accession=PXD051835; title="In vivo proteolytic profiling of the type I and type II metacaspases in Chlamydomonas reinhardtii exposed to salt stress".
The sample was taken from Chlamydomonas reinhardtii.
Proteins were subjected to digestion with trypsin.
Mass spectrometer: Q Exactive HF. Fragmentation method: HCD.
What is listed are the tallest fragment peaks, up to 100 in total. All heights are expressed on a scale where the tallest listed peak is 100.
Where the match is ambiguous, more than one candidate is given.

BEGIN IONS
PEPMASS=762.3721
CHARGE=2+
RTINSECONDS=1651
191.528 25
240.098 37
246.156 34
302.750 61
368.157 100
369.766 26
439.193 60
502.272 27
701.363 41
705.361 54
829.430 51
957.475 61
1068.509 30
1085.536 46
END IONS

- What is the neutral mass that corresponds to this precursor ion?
  Subtract 1.00728 from the m/z and multiply the result by 2: 1522.730 Da.

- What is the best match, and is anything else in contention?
  [-17.0265]-QQQAQQQAQQQAR
Estimated confidence: confident, 99%

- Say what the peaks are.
  b2 240.098 | y2 246.156 | b3 368.157 | b4 439.193 | y4 502.272 | y6 701.363 | y7 829.430 | y8 957.475 | y9-NH3 1068.509 | y9 1085.536

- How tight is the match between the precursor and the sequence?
  Error +3.9 ppm vs. calculated m/z 762.3691.

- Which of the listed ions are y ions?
  y2, y4, y6, y7, y8 and y9.